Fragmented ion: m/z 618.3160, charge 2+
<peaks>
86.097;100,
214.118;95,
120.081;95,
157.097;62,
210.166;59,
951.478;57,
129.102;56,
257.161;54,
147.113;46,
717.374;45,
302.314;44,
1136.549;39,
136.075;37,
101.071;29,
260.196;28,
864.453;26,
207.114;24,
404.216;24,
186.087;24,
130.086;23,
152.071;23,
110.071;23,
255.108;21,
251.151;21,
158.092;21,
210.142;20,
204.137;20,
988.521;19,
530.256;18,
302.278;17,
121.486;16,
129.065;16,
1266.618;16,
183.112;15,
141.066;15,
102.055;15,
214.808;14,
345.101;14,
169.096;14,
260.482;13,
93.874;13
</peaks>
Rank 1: VGGASFDDNLIK (prob. 0.99)
Mods: none; Formula: C54H86N14O19; Explained intensity: 56%; Cleavages seen: 8 of 11; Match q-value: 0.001; Residues whose order the peaks leave open: D7-L10
Fragment ions: Imm-L/I = 86.097; int GA-CO = 101.071; Imm-F = 120.081; int GA = 129.065; a2 = 129.102; y1-NH3 = 130.086; y1 = 147.113; b2 = 157.097; int GGA = 186.087; b3 = 214.118; y2 = 260.196; y6 = 717.374; y7 = 864.453; y8 = 951.478; y11 = 1136.549

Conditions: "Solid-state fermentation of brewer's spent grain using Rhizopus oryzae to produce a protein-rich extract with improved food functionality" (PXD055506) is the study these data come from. Species in the dataset: Hordeum vulgare and Rhizopus arrhizus. Peptides were generated by digestion with trypsin. The fragmentation method was HCD, and the measurements were made on Q Exactive HF.